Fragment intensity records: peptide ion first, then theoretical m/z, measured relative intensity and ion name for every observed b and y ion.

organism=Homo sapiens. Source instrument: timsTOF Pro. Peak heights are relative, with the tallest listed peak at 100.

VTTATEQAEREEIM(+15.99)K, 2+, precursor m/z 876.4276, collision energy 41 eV
(294.148) 100 (y2)
(1278.599) 93 (y10)
(536.275) 90 (y4)
(1458.707) 83 (b13)
(603.298) 63 (b6)
(407.232) 42 (y3)
(474.256) 38 (b5)
(1087.538) 37 (b10)
(731.357) 35 (b7)
(802.394) 33 (b8)
(1021.498) 18 (y8)
(1379.647) 17 (y11)

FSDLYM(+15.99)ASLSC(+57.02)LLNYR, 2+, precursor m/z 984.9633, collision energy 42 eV
(452.225) 100 (y3)
(338.182) 60 (y2)
(565.309) 52 (y4)
(925.456) 46 (y7)
(463.219) 45 (b4)
(773.317) 31 (b6)
(1125.572) 28 (y9)
(626.282) 28 (b5)
(838.424) 26 (y6)
(1196.609) 26 (y10)
(931.387) 25 (b8)
(1343.645) 25 (y11)
(678.393) 24 (y5)
(1506.708) 24 (y12)
(350.135) 23 (b3)
(1038.540) 20 (y8)
(235.108) 18 (b2)
(1044.471) 17 (b9)
(1131.503) 10 (b10)
(844.355) 4 (b7)

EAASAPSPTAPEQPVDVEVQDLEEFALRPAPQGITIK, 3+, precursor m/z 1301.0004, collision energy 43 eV
(883.416) 100 (b10)
(614.278) 62 (b7)
(531.350) 56 (y5)
(1509.793) 54 (y27^2)
(812.378) 44 (b9)
(1595.835) 43 (y29^2)
(430.193) 41 (b5)
(1332.716) 22 (y24^2)
(1237.570) 9 (b13)

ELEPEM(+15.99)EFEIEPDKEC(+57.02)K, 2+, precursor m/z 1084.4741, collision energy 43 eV
(776.361) 100 (y6)
(372.177) 85 (b3)
(1021.418) 80 (b8)
(905.403) 72 (y7)
(564.281) 68 (y4)
(436.186) 59 (y3)
(1018.487) 56 (y8)
(598.272) 52 (b5)
(1147.530) 34 (y9)
(307.143) 18 (y2)
(1150.461) 14 (b9)

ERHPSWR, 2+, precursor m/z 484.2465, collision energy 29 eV
(545.283) 100 (y4)
(682.342) 49 (y5)
(607.295) 31 (b5)
(286.151) 25 (b2)
(793.374) 22 (b6)
(423.210) 15 (b3)
(838.443) 15 (y6)
(520.263) 12 (b4)
(448.230) 9 (y3)
(361.198) 5 (y2)

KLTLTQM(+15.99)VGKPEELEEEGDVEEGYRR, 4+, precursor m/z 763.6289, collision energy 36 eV
(855.384) 100 (y14^2)
(605.278) 98 (y10^2)
(456.318) 89 (b4)
(968.432) 69 (y16^2)
(276.156) 67 (y4^2)
(454.733) 58 (y7^2)
(557.366) 57 (b5)
(986.501) 56 (b17^2)
(1072.525) 53 (b19^2)
(1015.012) 52 (b18^2)
(551.305) 50 (y4)
(343.234) 50 (b3)
(857.458) 50 (b15^2)
(405.199) 49 (y6^2)
(908.458) 46 (y7)
(919.906) 45 (y15^2)
(809.390) 43 (y6)
(1032.479) 42 (y17^2)
(540.757) 41 (y9^2)
(734.321) 41 (y12^2)
(790.863) 41 (y13^2)
(416.733) 40 (b7^2)
(1184.042) 38 (y20^2)
(512.246) 34 (y8^2)
(988.550) 30 (b9)
(1209.549) 30 (y10)
(1060.990) 27 (y18^2)
(242.186) 22 (b2)
(1116.645) 10 (b10)
(931.528) 9 (b8)

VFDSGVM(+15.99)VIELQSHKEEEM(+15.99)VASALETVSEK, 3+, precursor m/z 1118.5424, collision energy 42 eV
(898.435) 100 (y16^2)
(276.155) 94 (y2)
(605.293) 91 (b6)
(972.972) 91 (b17^2)
(563.304) 88 (y5)
(843.930) 74 (b15^2)
(1195.573) 74 (y21^2)
(1010.481) 71 (y18^2)
(1093.523) 70 (b10)
(692.346) 68 (y6)
(1037.494) 66 (b18^2)
(1074.510) 66 (y19^2)
(908.451) 64 (b16^2)
(1196.064) 62 (b21^2)
(1301.649) 62 (y23^2)
(362.171) 60 (b3)
(963.499) 60 (y9)
(1275.099) 56 (b23^2)
(752.328) 51 (b7)
(1206.608) 51 (b11)
(1131.052) 43 (y20^2)
(964.481) 42 (b9)
(1496.728) 38 (y27^2)
(851.397) 31 (b8)
(449.203) 30 (b4)

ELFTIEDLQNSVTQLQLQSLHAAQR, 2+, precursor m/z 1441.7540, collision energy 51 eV
(695.395) 100 (y6)
(848.404) 97 (b7)
(582.311) 84 (y5)
(733.377) 66 (b6)
(910.485) 62 (y8)
(390.202) 49 (b3)
(1023.569) 32 (y9)

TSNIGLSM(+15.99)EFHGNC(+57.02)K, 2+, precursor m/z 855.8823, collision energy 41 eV
(478.208) 100 (y4)
(303.130) 79 (b3)
(307.143) 69 (y2)
(1125.445) 64 (y9)
(615.267) 63 (y5)
(416.214) 60 (b4)
(673.352) 57 (b7)
(891.378) 48 (y7)
(1238.529) 48 (y10)
(473.235) 45 (b5)
(421.186) 43 (y3)
(586.320) 42 (b6)
(762.335) 41 (y6)
(1295.551) 40 (y11)
(1096.498) 21 (b10)
(820.387) 19 (b8)
(1038.413) 9 (y8)
(1404.621) 9 (b13)

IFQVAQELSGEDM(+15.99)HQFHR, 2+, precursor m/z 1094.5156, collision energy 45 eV
(687.382) 100 (b6)
(488.287) 72 (b4)
(587.305) 61 (y4)
(312.178) 54 (y2)
(986.426) 54 (y7)
(459.246) 51 (y3)
(871.399) 44 (y6)
(1259.522) 37 (y10)
(816.425) 27 (b7)
(1016.541) 15 (b9)

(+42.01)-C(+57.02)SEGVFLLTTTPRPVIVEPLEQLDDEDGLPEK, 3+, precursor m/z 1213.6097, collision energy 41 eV
(1194.618) 100 (y21^2)
(787.383) 96 (y7)
(957.014) 96 (b17^2)
(476.145) 88 (b4)
(575.213) 88 (b5)
(373.208) 84 (y3)
(1295.666) 84 (y23^2)
(835.365) 83 (b7)
(913.439) 83 (y16^2)
(1021.535) 80 (b18^2)
(1068.041) 71 (y19^2)
(1700.868) 67 (b15)
(419.123) 64 (b3)
(1402.732) 58 (y25^2)
(1245.142) 53 (y22^2)
(1610.853) 52 (y29^2)
(907.479) 49 (b16^2)
(658.341) 48 (y6)
(1017.437) 47 (y9)
(1049.497) 47 (b9)
(1675.374) 40 (y30^2)
(948.450) 39 (b8)
(1577.268) 39 (b28^2)
(722.281) 37 (b6)
(543.314) 33 (y5)
(1251.593) 28 (b11)
(1532.808) 24 (y27^2)
(799.383) 11 (y14^2)
(801.403) 11 (b14^2)
(1258.580) 11 (y11)

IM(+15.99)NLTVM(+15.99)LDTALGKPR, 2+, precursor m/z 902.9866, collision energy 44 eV
(589.301) 100 (b5)
(742.457) 70 (y7)
(457.288) 68 (y4)
(261.127) 55 (b2)
(272.172) 51 (y2)
(375.170) 47 (b3)
(1117.603) 43 (y10)
(835.405) 38 (b7)
(1216.672) 37 (y11)
(970.568) 37 (y9)
(488.254) 36 (b4)
(1348.685) 30 (b12)
(688.370) 25 (b6)
(641.409) 17 (y6)
(570.372) 16 (y5)
(857.484) 7 (y8)
(1317.719) 7 (y12)

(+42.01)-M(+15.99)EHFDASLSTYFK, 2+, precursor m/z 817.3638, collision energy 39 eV
(457.245) 100 (y3)
(603.223) 100 (b4)
(294.181) 91 (y2)
(1076.435) 77 (b9)
(758.408) 76 (y6)
(456.155) 75 (b3)
(645.324) 67 (y5)
(845.440) 66 (y7)
(1031.504) 64 (y9)
(789.287) 52 (b6)
(916.477) 49 (y8)
(1178.573) 49 (y10)
(558.292) 44 (y4)
(989.403) 44 (b8)
(319.096) 34 (b2)
(1177.483) 33 (b10)
(876.319) 31 (b7)
(718.250) 24 (b5)
(1444.674) 16 (y12)
(1487.615) 11 (b12)